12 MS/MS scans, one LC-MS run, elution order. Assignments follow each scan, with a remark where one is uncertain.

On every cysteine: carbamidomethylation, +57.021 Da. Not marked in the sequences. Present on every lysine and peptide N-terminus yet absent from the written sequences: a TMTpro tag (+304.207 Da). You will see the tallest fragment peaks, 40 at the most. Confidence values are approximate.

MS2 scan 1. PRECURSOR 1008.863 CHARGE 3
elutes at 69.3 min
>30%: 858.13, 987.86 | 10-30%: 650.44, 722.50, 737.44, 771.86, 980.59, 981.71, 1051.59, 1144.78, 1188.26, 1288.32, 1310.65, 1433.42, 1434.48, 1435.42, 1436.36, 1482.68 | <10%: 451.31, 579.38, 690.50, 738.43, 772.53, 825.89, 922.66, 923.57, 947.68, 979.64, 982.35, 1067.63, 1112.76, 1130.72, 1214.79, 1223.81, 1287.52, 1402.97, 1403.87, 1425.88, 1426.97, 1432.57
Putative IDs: {"M[Oxidation]KPWFEVGDENSGWSAQK": "secure, 98%"}
Molecular formula: C118[13C]21H209N27[15N]6O39S
Matched intensity: 50%
Cleavages seen: 12 of 17
Ions assigned:
y(1) 451.31
y(2) 579.38
y(3) 650.44
y(4) 737.44
y(5) 923.57
y(6) 980.59
y(7) 1067.63
y(9) 1310.65
y(11) 1482.68
b(3) 981.71
b(6)++ 722.50
b(7)++ 771.86
b(9)++ 858.13
b(10)++ 922.66
b(11)++ 979.64
b(13)++ 1051.59
b(14)++ 1144.78
b(15)++ 1188.26
b(16)++ 1223.81
b(16)-H2O++ 1214.79
y(17)++ or b(17)++ 1287.52
y(4) 13C 738.43

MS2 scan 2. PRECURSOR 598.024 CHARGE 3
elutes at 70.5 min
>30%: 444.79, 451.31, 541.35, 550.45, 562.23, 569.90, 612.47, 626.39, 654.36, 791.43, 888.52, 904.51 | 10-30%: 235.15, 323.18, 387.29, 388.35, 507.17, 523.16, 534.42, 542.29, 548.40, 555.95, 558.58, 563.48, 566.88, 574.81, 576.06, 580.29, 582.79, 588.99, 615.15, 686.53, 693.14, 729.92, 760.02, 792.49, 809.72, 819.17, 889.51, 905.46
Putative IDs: {"WATQLPHIPVAVR": "secure, 99%"}
Molecular formula: C78[13C]7H135N21[15N]2O19
Matched intensity: 56%
Cleavages seen: 6 of 12
Ions assigned:
y(5) 541.35
y(6) 654.36
y(8) 888.52
y(8)++ 444.79
b(2) 562.23
b(5) 904.51
b(7)++ 569.90
b(8)++ 626.39
b(11)++ 760.02
b(12)++ 809.72
y(7) or b(4) 791.43
y(5) 13C 542.29
y(8) 13C 889.51
b(5) 13C 905.46

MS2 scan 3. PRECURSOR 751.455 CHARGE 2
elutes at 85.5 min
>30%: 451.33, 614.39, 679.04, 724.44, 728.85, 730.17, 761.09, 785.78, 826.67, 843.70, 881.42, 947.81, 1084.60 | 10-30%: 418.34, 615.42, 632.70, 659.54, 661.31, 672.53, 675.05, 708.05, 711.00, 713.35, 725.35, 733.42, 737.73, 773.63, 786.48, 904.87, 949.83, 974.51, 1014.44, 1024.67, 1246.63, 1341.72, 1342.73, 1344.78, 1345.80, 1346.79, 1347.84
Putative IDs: {"LGALLQEAVGAR": "probable, 90%"}
Molecular formula: C60[13C]7H117N17[15N]2O19
Matched intensity: 16%
Cleavages seen: 3 of 11
Ions assigned:
y(7) 730.17
y(8) 843.70
y(11) 1084.60
b(1) 418.34
b(4) 659.54
y(7)-NH3 713.35

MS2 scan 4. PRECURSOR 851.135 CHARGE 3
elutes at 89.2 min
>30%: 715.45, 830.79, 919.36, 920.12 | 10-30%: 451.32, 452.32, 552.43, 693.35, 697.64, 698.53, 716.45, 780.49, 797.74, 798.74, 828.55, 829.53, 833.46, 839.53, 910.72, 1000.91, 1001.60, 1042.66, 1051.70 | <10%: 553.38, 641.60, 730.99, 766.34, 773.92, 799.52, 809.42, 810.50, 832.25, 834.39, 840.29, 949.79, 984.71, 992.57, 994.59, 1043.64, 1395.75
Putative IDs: {"FEGSTLNDLLNSQIYTK": "probable, 90%"}
Molecular formula: C102[13C]14H185N23[15N]4O36
Matched intensity: 42%
Cleavages seen: 6 of 16
Ions assigned:
y(1) 451.32
y(2) 552.43
y(3) 715.45
y(4) 828.55
y(6) 1043.64
b(9)++ 641.60
b(14)++ 919.36
b(15)++ 1000.91
y(4)-H2O 810.50
b(12)++ or y(11)-NH3++ 798.74
y(3) 13C 716.45

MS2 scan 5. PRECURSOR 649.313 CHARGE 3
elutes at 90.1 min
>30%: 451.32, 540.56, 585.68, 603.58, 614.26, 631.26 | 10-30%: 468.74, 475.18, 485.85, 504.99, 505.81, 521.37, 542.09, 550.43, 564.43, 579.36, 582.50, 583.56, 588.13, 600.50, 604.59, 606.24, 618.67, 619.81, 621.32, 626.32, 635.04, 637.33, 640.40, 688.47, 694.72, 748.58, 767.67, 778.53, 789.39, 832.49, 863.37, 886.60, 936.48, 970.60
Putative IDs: {"GTYYFFDCLNWR": "probable, 90%"}
Molecular formula: C86[13C]7H125N19[15N]2O23S
Matched intensity: 17%
Cleavages seen: 7 of 11
Ions assigned:
y(3) 475.18
y(4) 588.13
y(6) 863.37
y(7)++ 505.81
y(8)++ 579.36
b(3) 626.32
b(4) 789.39
b(5) 936.48
b(11)++ 886.60

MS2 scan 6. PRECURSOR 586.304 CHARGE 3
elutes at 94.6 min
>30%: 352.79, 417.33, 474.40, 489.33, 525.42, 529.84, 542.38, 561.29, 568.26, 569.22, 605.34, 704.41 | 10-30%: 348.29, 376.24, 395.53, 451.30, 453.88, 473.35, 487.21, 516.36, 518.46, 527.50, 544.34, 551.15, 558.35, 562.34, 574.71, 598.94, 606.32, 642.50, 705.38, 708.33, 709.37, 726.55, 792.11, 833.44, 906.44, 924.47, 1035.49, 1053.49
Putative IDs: {"WNVEDTFSWLR": "secure, 99%"}
Molecular formula: C76[13C]7H118N18[15N]2O22
Matched intensity: 52%
Cleavages seen: 7 of 10
Ions assigned:
y(3) 474.40
y(4) 561.29
y(5) 708.33
y(7) 924.47
y(8) 1053.49
y(8)++ 527.50
b(2) 605.34
b(3) 704.41
b(4) 833.44
b(4)++ 417.33
b(6)++ 525.42
b(7)++ 598.94
b(8)++ 642.50
b(10)++ 792.11
y(7)-H2O 906.44
y(7)-H2O++ 453.88
y(8)-H2O 1035.49
b(6)-H2O++ 516.36
b(9)-H2O++ 726.55
y(4) 13C 562.34
b(2) 13C 606.32
b(3) 13C 705.38
y(5) 13C 709.37

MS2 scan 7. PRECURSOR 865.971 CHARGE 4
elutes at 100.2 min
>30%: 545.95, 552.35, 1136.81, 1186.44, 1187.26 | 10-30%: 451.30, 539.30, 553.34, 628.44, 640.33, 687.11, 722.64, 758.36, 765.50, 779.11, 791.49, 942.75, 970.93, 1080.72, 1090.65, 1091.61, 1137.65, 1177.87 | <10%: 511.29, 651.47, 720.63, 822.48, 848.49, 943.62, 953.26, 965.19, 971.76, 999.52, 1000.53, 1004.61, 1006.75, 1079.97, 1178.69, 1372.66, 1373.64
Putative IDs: {"YNTDAMTTAVALNNVQFLVPIDGGVTK": "probable, 90%"}
Molecular formula: C142[13C]14H252N34[15N]4O47S
Matched intensity: 60%
Cleavages seen: 12 of 26
Ions assigned:
y(1) 451.30
y(2) 552.35
y(3) 651.47
y(5) 765.50
y(8) 1090.65
y(8)++ 545.95
y(15)++ 953.26
b(10) 1372.66
b(10)++ 687.11
b(11)++ 722.64
b(12)++ 779.11
b(15)++ 942.75
b(16)++ 1006.75
b(17)++ 1079.97
b(18)++ 1136.81
b(19)++ 1186.44
y(2) 13C 553.34
y(8) 13C 1091.61
b(10) 13C 1373.64

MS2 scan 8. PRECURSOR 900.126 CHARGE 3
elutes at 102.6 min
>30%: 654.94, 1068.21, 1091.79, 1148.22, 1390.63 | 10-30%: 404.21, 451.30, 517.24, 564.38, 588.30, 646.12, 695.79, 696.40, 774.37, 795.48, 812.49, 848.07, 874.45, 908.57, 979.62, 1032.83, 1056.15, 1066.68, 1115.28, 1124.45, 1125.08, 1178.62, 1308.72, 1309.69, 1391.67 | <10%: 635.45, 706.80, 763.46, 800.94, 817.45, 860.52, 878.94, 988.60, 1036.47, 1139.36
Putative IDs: {"FMLVLASNQPEQFDWAINDR": "secure, 99%"}
Molecular formula: C116[13C]7H185N29[15N]2O35S
Matched intensity: 61%
Cleavages seen: 12 of 19
Ions assigned:
y(3) 404.21
y(4) 517.24
y(5) 588.30
y(6) 774.37
y(8) 1036.47
y(11) 1390.63
y(11)++ 695.79
y(14)++ 860.52
y(19)++ 1124.45
b(3) 696.40
b(4) 795.48
b(5) 908.57
b(6) 979.62
b(7) 1066.68
b(9) 1308.72
b(9)++ 654.94
b(15)++ 1056.15
b(16)++ 1091.79
b(17)++ 1148.22
y(19)-H2O++ 1115.28
b(17)-H2O++ 1139.36
b(9) 13C 1309.69
y(11) 13C 1391.67

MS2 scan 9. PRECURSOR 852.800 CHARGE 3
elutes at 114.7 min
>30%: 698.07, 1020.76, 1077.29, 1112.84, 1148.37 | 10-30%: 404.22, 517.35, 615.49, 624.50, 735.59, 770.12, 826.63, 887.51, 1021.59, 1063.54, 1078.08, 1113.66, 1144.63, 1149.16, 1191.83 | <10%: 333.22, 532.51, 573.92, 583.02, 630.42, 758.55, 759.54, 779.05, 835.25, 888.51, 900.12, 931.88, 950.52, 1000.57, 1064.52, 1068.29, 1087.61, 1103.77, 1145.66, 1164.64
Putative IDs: {"TDSQTLLTTFGSLEQLIAASR": "probable, 90%"}
Molecular formula: C105[13C]7H187N27[15N]2O38
Matched intensity: 81%
Cleavages seen: 14 of 20
Ions assigned:
y(3) 333.22
y(4) 404.22
y(5) 517.35
y(6) 630.42
y(7) 758.55
y(8) 887.51
y(9) 1000.57
y(10) 1087.61
y(11) 1144.63
b(6) 950.52
b(7) 1063.54
b(8) 1164.64
b(8)++ 583.02
b(11)++ 735.59
b(12)++ 779.05
b(14)++ 900.12
b(16)++ 1020.76
b(17)++ 1077.29
b(18)++ 1112.84
b(19)++ 1148.37
b(20)++ 1191.83
b(10)-H2O++ 698.07
b(12)-H2O++ 770.12
b(13)-H2O++ 826.63
b(17)-H2O++ 1068.29
b(18)-H2O++ 1103.77
y(8) 13C 888.51
b(7) 13C 1064.52
y(11) 13C 1145.66

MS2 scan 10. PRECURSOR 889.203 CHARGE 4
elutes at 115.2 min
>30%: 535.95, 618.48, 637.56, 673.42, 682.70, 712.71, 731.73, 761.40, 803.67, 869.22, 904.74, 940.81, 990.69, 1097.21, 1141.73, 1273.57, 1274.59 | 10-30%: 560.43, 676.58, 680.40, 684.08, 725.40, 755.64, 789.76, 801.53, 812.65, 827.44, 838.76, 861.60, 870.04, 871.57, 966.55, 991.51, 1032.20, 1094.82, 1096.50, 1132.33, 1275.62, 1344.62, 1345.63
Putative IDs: {"ALALGASTVM[Oxidation]MGSLLAATTEAPGEYFFSDGVR": "favoured, 70%", "ALALGASTVMM[Oxidation]GSLLAATTEAPGEYFFSDGVR": "outside chance, 15%"}
These differ only in where the modification sits.
Ions assigned under the best match:
y(6) 680.40
y(7) 827.44
y(11) 1273.57
y(11)++ 637.56
y(12) 1344.62
y(21)++ 1094.82
b(4) 673.42
b(6) 801.53
b(11)++ 684.08
b(16)++ 904.74
b(19)-H2O++ 1032.20
b(20)-H2O++ 1096.50
b(21)-H2O++ 1132.33
b(3) or y(9)++ 560.43
b(18)++ or y(8) 990.69
y(11) 13C 1274.59
y(12) 13C 1345.63

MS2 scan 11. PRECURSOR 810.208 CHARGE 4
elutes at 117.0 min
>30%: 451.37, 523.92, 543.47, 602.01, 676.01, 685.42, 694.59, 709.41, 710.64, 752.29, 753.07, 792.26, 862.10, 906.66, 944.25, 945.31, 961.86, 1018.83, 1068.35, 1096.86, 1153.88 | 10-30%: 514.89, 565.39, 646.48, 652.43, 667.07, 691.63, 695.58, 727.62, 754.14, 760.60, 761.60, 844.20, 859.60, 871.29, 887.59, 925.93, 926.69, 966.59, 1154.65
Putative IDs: {"LVELDATGVNADITITDIISGLGSNK": "secure, 99%"}
Molecular formula: C129[13C]14H243N31[15N]4O48
Matched intensity: 31%
Cleavages seen: 11 of 25
Ions assigned:
y(1) 451.37
y(2) 565.39
y(3) 652.43
y(4) 709.41
y(7) 966.59
y(15)++ 925.93
y(16)++ 961.86
y(17)++ 1018.83
y(18)++ 1068.35
y(19)++ 1096.86
b(3) 646.48
b(15)-H2O++ 906.66

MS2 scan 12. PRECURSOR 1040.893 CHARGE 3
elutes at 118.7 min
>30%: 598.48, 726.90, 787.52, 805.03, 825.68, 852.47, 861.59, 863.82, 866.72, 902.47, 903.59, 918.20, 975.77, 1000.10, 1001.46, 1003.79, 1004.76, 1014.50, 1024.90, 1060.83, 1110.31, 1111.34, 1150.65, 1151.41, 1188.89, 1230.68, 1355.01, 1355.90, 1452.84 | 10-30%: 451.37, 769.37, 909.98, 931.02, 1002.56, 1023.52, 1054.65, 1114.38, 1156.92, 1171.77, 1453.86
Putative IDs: {"FESQDTVALLEAILDGIVDPVDSTLR": "probable, 90%"}
Molecular formula: C132[13C]7H227N31[15N]2O47
Matched intensity: 40%
Cleavages seen: 7 of 25
Ions assigned:
y(7) 787.52
y(8) 902.47
y(9) 1001.46
y(10) 1114.38
y(11) 1171.77
b(13)++ 861.59
b(14)++ 918.20
b(15)++ 975.77
b(17)++ 1060.83
b(18)++ 1110.31
b(13)-H2O++ 852.47
y(7)-H2O or b(11)++ 769.37
y(8) 13C 903.59
y(9) 13C 1002.56

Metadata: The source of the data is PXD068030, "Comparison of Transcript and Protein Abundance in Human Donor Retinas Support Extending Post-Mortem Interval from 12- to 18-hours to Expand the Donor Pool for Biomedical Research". Sample origin: Homo sapiens. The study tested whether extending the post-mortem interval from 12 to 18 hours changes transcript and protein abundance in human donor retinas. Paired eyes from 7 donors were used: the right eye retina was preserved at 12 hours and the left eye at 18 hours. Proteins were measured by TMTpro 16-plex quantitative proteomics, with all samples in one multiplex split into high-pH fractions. Experimental condition: material: retina (macular punch inferior to fovea); mixed in multiplex: post-mortem interval 12 h and 18 h, 7 donors; fraction: high pH fraction 32% acetonitrile. Proteolysis was carried out with trypsin. MS2 spectra: CID, acquired on Orbitrap Eclipse. MS2 resolution: low (0.5 m/z tolerance).